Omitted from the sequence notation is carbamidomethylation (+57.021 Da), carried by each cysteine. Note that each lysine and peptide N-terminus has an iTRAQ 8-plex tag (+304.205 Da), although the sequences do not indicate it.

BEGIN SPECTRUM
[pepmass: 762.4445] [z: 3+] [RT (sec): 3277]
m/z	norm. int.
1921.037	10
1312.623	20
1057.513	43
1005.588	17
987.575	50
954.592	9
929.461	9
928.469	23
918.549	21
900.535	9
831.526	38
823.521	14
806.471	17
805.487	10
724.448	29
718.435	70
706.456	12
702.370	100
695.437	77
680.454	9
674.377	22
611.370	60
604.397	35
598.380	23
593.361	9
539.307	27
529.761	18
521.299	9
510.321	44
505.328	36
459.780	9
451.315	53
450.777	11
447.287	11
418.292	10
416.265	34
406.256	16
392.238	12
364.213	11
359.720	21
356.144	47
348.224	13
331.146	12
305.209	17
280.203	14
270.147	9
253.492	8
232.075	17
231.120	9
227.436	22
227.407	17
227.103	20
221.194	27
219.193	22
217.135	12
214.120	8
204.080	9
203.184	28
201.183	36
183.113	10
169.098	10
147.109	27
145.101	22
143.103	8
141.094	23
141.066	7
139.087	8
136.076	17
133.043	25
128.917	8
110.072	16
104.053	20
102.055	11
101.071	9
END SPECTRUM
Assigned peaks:
- immonium Q, 101.071
- immonium C(cam), 133.043
- intact tag, 305.209
- y3++, 348.224
- b1+, 406.256
- y1+, 451.315
- b2+, 505.328
- y2+, 598.380
- b3+, 604.397
- y3+, 695.437
- b4+, 718.435
- y4-H2O+, 805.487
- y4-NH3+, 806.471
- b5+, 831.526
- b6-H2O+, 900.535
- b6+, 918.549
- b7-H2O+, 987.575
- b7+, 1005.588
Proposed peptide: TVVNISSICALQPFK
Conf.: high
Formula: C89[13C]14H173N25[15N]2O28S | Calculated mass: 2284.3074 Da | Share of listed intensity explained: 33% | Bonds covered: 10 of 14 | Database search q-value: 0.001 | Species: Capra hircus | Order taken from the database: I8-Q12

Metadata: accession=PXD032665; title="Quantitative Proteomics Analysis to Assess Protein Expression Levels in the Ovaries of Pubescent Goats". Sample origin: Capra hircus. Recorded for this sample: strain: Anhui white goat; material: ovary; itraq mix: prepubertal and pubertal ovaries. The peptides come from proteins digested with trypsin. Acquisition was done on Q Exactive HF.